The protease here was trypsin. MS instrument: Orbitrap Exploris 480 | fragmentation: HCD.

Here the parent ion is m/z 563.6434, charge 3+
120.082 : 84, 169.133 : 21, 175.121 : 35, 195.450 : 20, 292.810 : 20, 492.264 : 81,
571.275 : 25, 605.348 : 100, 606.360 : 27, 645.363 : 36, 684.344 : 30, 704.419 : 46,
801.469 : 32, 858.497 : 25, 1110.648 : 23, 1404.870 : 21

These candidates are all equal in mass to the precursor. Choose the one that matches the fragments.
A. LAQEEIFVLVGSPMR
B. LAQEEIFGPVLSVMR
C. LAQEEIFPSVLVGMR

Candidate B, LAQEEIFGPVLSVMR.

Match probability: 0.99
Assigned peaks: [(120.082, "imm. F"), (175.121, "y(1)"), (492.264, "y(4)"), (571.275, "b(5)"), (605.348, "y(5)"), (704.419, "y(6)"), (801.469, "y(7)"), (858.497, "y(8)")]